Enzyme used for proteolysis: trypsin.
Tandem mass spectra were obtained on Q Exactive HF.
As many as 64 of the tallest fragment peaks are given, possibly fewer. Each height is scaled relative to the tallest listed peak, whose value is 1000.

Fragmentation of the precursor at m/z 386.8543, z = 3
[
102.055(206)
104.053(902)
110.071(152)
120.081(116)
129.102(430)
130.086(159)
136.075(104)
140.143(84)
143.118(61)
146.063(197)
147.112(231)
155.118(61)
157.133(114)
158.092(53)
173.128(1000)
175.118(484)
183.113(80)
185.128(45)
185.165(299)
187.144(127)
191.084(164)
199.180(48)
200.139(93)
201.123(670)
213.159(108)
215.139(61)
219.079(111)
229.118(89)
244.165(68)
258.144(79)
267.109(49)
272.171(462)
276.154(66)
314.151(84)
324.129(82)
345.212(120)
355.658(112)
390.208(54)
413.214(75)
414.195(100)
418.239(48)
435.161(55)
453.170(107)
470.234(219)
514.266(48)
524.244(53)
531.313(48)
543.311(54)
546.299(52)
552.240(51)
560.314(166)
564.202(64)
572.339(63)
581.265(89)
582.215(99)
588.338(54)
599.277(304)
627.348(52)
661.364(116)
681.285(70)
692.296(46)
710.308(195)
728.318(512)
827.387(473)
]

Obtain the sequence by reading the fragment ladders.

The precursor at m/z 386.8543 with charge 3+ has a neutral mass of 1157.541 Da.

y series (read from the C-terminus; start 19.018, water plus a proton):
y1 147.112: +128.094 = K
y2 276.154: +129.042 = E
y3 413.214: +137.060 = H
y4 470.234: +57.020 = G
y5 599.277: +129.043 = E
y6 728.318: +129.041 = E
y7 827.387: +99.069 = V
MH+ exceeds the last y ion by 331.16, corresponding to a gap of unknown composition

These steps get as far as [331.16 Da]VEEGHEK, leaving the gaps open.

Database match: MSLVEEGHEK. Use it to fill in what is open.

331.16: MSL, 331.157 by calculation
The peptide's calculated mass is 1157.539 Da.

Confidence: 0.99
Matched peaks: 104.05: imm M, 728.32: y6, 827.39: y7, 129.10: y1-H2O, 599.28: y5, 147.11: y1, 470.23: y4, 102.06: imm E, 710.31: y6-H2O, 191.08: a2, 130.09: y1-NH3, 110.07: imm H, 355.66: y6-H2O^2+, 219.08: b2, 453.17: internal EEGH, 414.20: y7^2+, 581.27: y5-H2O, 314.15: b3-H2O, 324.13: internal EGH, 258.14: y2-H2O, 413.21: y3, 276.15: y2